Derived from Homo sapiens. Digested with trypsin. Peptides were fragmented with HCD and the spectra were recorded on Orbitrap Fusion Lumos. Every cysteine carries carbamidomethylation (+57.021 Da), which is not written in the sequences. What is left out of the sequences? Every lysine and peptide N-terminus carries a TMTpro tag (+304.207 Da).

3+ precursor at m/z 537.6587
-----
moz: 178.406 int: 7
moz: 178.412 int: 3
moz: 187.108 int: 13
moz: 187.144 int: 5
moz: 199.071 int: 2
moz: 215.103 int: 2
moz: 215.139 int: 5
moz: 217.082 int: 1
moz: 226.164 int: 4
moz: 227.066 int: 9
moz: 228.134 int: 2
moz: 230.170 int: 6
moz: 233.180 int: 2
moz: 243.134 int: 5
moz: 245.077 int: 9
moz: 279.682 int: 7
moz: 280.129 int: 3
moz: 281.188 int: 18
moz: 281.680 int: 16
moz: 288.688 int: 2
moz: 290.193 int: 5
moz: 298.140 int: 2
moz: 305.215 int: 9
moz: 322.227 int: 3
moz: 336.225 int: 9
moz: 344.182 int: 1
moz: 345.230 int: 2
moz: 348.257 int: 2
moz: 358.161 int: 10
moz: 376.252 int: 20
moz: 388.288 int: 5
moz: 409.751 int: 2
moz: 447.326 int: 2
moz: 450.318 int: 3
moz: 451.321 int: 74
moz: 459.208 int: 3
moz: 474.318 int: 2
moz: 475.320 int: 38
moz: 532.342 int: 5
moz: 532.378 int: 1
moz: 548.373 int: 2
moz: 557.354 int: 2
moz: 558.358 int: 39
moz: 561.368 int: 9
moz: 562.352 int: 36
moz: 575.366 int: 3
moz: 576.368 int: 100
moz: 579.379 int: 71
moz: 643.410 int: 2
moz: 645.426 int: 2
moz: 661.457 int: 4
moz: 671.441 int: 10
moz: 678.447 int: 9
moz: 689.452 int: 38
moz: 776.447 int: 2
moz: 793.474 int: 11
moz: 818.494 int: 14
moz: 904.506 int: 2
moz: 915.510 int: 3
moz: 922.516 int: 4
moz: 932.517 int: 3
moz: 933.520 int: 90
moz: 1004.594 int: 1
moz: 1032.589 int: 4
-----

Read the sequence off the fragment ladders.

Precursor m/z = 537.6587, charge = 3+, neutral mass = 1609.954 Da.

y series, read from the C-terminus, beginning at water plus a proton (19.018):
y1 451.321: +432.303 = K(+304.21)
y2 579.379: +128.058 = Q
y3 678.447: +99.068 = V
y4 793.474: +115.027 = D
y5 922.516: +129.042 = E
Delta mass, final y ion to intact peptide (MH+): 688.45 = a gap that this step does not resolve

b-ion ladder, read starting at the N-terminus, from a single proton (1.007):
b1 376.252: +375.245 = A with the terminal +304.21
b2 475.320: +99.068 = V
b3 576.368: +101.048 = T
b4 689.452: +113.084 = L/I
b5 818.494: +129.042 = E
b6 933.520: +115.026 = D
b7 1032.589: +99.069 = V
Final b -> MH+ less water: 560.36 = a gap that may be K(+304.21) + Q (this step gives no order)

The matched peptide is AVTIEDVQK, calculated mass 1609.954 Da. Note that the steps do not separate L from I.

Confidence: 99%
Labelled peaks:
y1 451.32
y1 2+ 226.16
y2 579.38
y2 2+ 290.19
y3 678.45
y4 793.47
y5 922.52
b1 376.25
b2 475.32
b3 576.37
b4 689.45
b5 818.49
b6 933.52
b7 1032.59
y2-H2O 561.37
y2-NH3 562.35
y2-NH3 2+ 281.68
y4-NH3 776.45
y5-H2O 904.51
b3-H2O 558.36
b4-H2O 671.44
b6-H2O 915.51
a1 348.26
a2 447.33
a3 548.37
a4 661.46
a7 1004.59
internal DV-CO 187.11
internal TI-CO 187.14
internal DV 215.10
internal TI 215.14
internal ED-CO 217.08
internal ED-H2O 227.07
internal VQ 228.13
internal IE 243.13
internal ED 245.08
internal TIE 344.18
internal IED 358.16
internal TIED 459.21
tag ion 305.22